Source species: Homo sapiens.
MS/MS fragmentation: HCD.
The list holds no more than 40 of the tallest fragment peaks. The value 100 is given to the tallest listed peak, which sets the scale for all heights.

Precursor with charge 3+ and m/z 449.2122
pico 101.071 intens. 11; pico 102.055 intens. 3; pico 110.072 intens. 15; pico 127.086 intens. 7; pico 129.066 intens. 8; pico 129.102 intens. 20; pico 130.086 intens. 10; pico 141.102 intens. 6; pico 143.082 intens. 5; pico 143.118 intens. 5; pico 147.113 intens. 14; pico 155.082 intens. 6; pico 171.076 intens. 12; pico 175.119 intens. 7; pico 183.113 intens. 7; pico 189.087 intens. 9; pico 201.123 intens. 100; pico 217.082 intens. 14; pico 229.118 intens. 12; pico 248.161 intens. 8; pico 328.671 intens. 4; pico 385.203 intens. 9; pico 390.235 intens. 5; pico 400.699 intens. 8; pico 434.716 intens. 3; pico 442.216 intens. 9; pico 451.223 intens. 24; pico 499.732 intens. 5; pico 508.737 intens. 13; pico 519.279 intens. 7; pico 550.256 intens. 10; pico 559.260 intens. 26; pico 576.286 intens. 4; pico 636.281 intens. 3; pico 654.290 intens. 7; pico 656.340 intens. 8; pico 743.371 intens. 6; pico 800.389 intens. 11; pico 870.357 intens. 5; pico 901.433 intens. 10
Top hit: DLTDTGSHEAATK, 0.99
Modifications: none; Monoisotopic mass: 1344.6157 Da; Mass error: -0.7 ppm; Protein: Dehydrogenase/reductase SDR family member 7 (DHRS7, Q9Y394); Organism: Homo sapiens; Precursor neutral mass: 1344.615 Da
Peak labels: 201.123 a2, 559.260 y11(2+), 451.223 y9(2+), 129.102 y1-H2O, 110.072 immonium H, 217.082 int(TD), 147.113 y1, 508.737 y10(2+), 229.118 b2, 800.389 y8, 550.256 y11-H2O(2+), 901.433 y9, 130.086 y1-NH3, 189.087 int(TD-CO), 442.216 y9-H2O(2+), 400.699 y8(2+), 656.340 y6, 248.161 y2, 519.279 y5, 743.371 y7, 499.732 y10-H2O(2+), 143.082 int(AA), 390.235 y4, 328.671 y6(2+), 102.055 immonium E